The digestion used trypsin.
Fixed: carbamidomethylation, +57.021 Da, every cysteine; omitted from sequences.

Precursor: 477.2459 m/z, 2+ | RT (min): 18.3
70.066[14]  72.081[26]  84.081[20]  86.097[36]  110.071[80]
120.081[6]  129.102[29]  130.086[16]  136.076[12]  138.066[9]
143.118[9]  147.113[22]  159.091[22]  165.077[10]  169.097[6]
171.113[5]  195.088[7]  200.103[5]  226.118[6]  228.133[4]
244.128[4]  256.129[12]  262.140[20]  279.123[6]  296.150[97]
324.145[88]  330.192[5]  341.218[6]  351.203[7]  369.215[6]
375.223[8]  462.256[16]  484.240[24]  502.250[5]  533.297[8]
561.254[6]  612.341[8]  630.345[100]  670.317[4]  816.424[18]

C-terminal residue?
K, that is, lysine.

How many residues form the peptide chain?
8 amino acid residues.

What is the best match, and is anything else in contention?
1. HWPASLDK (0.99)

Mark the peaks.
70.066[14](P immonium)  72.081[26](none)  84.081[20](K-NH3 immonium)  86.097[36](L/I immonium)  110.071[80](H immonium)
120.081[6](none)  129.102[29](y1-H2O)  130.086[16](y1-NH3)  136.076[12](none)  138.066[9](none)
143.118[9](none)  147.113[22](y1)  159.091[22](W immonium)  165.077[10](none)  169.097[6](int PA)
171.113[5](none)  195.088[7](none)  200.103[5](none)  226.118[6](none)  228.133[4](none)
244.128[4](y2-H2O)  256.129[12](int PAS)  262.140[20](y2)  279.123[6](none)  296.150[97](a2)
324.145[88](b2)  330.192[5](none)  341.218[6](none)  351.203[7](none)  369.215[6](int PASL)
375.223[8](y3)  462.256[16](y4)  484.240[24](int PASLD)  502.250[5](none)  533.297[8](y5)
561.254[6](b5-H2O)  612.341[8](y6-H2O)  630.345[100](y6)  670.317[4](none)  816.424[18](y7)

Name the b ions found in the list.
b2.

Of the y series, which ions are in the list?
y1, y2, y3, y4, y5, y6 and y7.

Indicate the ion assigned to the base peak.
The peak at m/z 630.345 is the ion y6, which here means the last 6 residues (PASLDK), charge 1+.